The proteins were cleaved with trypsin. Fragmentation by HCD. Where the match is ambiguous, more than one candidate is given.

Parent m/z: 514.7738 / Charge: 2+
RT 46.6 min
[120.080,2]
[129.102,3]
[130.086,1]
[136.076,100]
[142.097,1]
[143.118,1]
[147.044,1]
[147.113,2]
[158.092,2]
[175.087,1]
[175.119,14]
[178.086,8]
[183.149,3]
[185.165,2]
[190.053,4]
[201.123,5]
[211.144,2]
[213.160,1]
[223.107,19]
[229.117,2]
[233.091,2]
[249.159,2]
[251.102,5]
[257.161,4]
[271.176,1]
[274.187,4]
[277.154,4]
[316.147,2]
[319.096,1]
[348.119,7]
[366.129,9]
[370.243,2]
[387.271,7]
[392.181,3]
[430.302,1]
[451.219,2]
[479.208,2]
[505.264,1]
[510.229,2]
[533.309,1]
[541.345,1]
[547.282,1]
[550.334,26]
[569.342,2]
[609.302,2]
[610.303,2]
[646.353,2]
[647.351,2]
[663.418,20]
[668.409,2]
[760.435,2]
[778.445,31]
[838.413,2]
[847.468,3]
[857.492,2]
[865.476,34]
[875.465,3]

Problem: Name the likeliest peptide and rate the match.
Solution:
1. YSDIYIVR (prob. 99%)

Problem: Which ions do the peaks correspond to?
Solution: 136.076 immonium Y, 865.476 y7, 778.445 y6, 550.334 y4, 663.418 y5, 223.107 a2, 175.119 y1, 366.129 b3, 387.271 y3, 348.119 b3-H2O, 251.102 b2, 201.123 internal DI-CO, 274.187 y2, 257.161 y2-NH3, 277.154 internal IY, 392.181 internal DIY, 847.468 y7-H2O, 249.159 internal IY-CO, 451.219 a4, 479.208 b4, 158.092 y1-NH3, 233.091 b2-H2O, 370.243 y3-NH3, 229.117 internal DI, 760.435 y6-H2O, 185.165 internal IV-CO, 533.309 y4-NH3, 213.160 internal IV, 505.264 internal DIYI

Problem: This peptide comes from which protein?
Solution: Large ribosomal subunit protein uL2c (rpl2, A0A0R6LUU6, Undaria pinnatifida), residues 265 to 272; number of other genes with the same peptide: 1.

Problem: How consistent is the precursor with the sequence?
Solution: The expected m/z is 514.7742, making the error -0.8 ppm.

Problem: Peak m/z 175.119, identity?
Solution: m/z 175.119 is y1: the last residue (R), charge 1+.

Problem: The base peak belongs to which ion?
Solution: The signal at m/z 136.076 is annotated immonium Y: the immonium ion of tyrosine.